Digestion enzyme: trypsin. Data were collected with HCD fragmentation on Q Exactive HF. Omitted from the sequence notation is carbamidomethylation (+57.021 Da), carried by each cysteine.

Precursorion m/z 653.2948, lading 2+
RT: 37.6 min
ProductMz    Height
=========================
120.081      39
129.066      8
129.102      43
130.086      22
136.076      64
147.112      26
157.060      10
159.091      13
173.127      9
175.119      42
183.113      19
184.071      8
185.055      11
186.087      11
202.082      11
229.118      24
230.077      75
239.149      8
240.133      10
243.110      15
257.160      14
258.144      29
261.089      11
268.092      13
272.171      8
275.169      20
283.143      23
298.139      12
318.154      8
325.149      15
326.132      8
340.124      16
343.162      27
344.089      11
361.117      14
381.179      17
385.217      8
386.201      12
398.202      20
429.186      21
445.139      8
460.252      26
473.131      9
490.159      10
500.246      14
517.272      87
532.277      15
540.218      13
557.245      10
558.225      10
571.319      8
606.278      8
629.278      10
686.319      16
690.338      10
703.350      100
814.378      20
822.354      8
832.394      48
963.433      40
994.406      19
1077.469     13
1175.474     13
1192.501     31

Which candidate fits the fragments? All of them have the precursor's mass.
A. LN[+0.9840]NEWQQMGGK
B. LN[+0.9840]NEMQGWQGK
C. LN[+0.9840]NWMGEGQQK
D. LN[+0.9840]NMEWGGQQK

LN[+0.9840]NMEWGGQQK, choice D. b and y ions matched: 6 for A, 7 for B, 8 for C and 11 for D.

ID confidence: 99%
Peaks accounted for: y1-H2O 129.10; y1-NH3 130.09; y1 147.11; immonium W 159.09; int. GQ 186.09; int. N[+0.9840]N-CO 202.08; b2 229.12; int. N[+0.9840]N 230.08; int. GGQ 243.11; y2-H2O 257.16; y2-NH3 258.14; int. ME 261.09; y2 275.17; b3-H2O 325.15; b3-NH3 326.13; b3 343.16; int. N[+0.9840]NM 361.12; y3-H2O 385.22; y3-NH3 386.20; int. WGGQ 429.19; y4 460.25; int. N[+0.9840]NME 490.16; y5-NH3 500.25; y5 517.27; y6-NH3 686.32; y6 703.35; y7-H2O 814.38; y7 832.39; y8 963.43; y9 1077.47; y10-NH3 1175.47; y10 1192.50